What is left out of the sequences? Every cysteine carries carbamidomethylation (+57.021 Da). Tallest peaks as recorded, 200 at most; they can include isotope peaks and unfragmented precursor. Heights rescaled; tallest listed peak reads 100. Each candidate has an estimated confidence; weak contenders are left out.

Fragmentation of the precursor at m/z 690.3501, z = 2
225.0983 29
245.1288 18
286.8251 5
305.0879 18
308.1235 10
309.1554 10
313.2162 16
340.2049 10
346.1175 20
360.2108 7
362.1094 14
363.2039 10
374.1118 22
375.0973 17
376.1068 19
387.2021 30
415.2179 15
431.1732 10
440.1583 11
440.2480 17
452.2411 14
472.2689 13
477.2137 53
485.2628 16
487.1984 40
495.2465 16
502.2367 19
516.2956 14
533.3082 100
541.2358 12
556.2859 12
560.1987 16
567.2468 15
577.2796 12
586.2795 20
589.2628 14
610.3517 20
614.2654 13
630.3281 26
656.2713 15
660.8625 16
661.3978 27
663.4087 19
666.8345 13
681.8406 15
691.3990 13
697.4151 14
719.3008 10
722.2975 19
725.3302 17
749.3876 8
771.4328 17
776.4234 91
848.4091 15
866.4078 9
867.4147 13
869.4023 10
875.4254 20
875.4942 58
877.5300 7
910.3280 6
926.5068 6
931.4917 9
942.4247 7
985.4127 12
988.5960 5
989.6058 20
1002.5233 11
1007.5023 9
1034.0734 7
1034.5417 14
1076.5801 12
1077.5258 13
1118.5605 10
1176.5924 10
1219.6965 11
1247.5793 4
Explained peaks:
ion	m/z
y5	533.31
y6 +K	661.40
y7 +D	776.42
y8 +V	875.49
y9 +L	988.60
b3 +CGS	305.09
b7	719.30
b4-H2O	374.11
b5-H2O	487.20
precursor-NH3²⁺	681.84
int. PFAA	387.20
int. SLVD	415.22
int. VDKP	440.25
Best candidate: CGSSLVDKPFAAK - 0.99
Mods: only the fixed ones
Elemental formula: C60H98N16O19S
Precursor error: -4.2 ppm
Explained intensity: 33%

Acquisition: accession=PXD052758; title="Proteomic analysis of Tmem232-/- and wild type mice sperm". Organism of origin: Mus musculus. Sample conditions: material: sperm from caudal epididymis; time: 8 weeks old; multiplexed genotypes: Tmem232 knockout and wild type. Cleaved with trypsin. Acquired on timsTOF Pro. Fragment peaks have been charge-reduced to 1+ wherever their charge could be determined.